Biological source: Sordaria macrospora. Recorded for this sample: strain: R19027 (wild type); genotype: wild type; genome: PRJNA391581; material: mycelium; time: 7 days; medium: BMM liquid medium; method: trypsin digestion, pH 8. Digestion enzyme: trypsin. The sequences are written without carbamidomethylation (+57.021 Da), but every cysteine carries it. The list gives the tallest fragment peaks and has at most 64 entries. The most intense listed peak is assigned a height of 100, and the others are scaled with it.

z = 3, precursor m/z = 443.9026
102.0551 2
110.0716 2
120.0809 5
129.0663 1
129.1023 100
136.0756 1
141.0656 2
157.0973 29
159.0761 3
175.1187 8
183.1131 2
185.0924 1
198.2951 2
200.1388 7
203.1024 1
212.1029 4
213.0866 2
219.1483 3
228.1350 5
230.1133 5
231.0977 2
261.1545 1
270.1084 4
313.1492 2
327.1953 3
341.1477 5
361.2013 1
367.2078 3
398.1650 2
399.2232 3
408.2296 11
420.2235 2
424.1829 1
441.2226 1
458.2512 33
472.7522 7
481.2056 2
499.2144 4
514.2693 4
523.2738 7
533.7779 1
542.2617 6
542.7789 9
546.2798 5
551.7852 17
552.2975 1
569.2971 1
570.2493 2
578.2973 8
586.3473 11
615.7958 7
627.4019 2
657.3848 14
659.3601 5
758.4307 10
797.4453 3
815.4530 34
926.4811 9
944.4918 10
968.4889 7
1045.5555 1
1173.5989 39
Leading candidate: GVAGTEGTAKPWR (confidence 0.99)
Chemical formula: C58H92N18O18
Monoisotopic mass: 1328.6837 Da
Mass error: +1.7 ppm
Share of listed intensity explained: 83%
Bond coverage: 11 of 12
Taxon: Sordaria macrospora
Explained peaks: 129.10 a2+ | 1173.60 y11+ | 815.45 y7+ | 458.25 y3+ | 157.10 b2+ | 551.79 y10++ | 657.38 y5+ | 586.35 y4+ | 408.23 y7++ | 758.43 y6+ | 944.49 y8+ | 542.78 y10-H2O++ | 926.48 y8-H2O+ | 175.12 y1+ | 578.30 b12++ | 523.27 y9++ | 472.75 y8++ | 200.14 a3+ | 230.11 int AGT | 228.14 b3+ | 212.10 int AGT-H2O | 514.27 y9-H2O++ | 399.22 y7-H2O++ | 159.08 int GT | 797.45 y7-H2O+ | 231.10 int TE | 141.07 int GT-H2O | 213.09 int TE-H2O | 102.06 Imm-E | 1045.56 y9+ | 361.20 y2+ | 203.10 int TE-CO | 129.07 int AG | 441.22 y3-NH3+